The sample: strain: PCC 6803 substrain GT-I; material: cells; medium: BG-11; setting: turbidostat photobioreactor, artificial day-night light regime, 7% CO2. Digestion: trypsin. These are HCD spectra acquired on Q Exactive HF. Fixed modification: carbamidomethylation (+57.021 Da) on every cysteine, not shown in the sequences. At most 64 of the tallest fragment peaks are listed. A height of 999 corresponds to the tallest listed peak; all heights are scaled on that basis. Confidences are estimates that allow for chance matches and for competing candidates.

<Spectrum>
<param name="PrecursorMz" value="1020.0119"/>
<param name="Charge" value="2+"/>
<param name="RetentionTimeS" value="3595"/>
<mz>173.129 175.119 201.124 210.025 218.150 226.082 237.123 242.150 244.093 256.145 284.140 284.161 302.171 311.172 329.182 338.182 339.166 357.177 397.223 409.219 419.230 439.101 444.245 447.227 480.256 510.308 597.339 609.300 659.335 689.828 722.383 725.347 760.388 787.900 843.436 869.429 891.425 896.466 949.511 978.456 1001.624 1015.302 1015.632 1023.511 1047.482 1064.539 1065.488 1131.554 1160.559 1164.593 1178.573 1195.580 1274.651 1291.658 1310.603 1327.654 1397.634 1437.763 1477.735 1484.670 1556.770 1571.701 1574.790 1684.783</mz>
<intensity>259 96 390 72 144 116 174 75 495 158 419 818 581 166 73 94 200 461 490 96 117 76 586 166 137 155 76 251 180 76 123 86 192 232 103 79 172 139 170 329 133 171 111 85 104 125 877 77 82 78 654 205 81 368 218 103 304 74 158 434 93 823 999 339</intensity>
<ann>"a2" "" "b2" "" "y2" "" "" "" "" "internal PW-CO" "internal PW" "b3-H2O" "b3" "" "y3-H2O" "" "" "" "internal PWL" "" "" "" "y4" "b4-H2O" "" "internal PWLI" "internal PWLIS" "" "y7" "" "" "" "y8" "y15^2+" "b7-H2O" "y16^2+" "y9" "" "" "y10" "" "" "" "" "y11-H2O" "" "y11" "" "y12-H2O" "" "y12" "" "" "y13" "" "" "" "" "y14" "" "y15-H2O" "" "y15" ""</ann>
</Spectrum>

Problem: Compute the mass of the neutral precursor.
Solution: From (m/z − 1.00728) × 2 we get 2038.009 Da.

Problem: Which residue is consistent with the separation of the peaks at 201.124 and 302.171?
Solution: The match is threonine (T): gap 101.047, residue mass 101.048.

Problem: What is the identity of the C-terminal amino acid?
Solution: Lysine (K).

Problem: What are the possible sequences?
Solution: {"SLTYPWLISSMTGGTPEAK": "confident"}

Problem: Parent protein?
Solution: Isopentenyl-diphosphate delta-isomerase (fni, P74287), residues 57 to 75.

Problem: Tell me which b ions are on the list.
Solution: b2 and b3.

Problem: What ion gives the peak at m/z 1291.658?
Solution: Ion y13 is the peak at m/z 1291.658: the last 13 residues (LISSMTGGTPEAK), charge 1+.

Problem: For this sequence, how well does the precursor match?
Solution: The m/z calculates to 1020.0113, so the error is +0.5 ppm.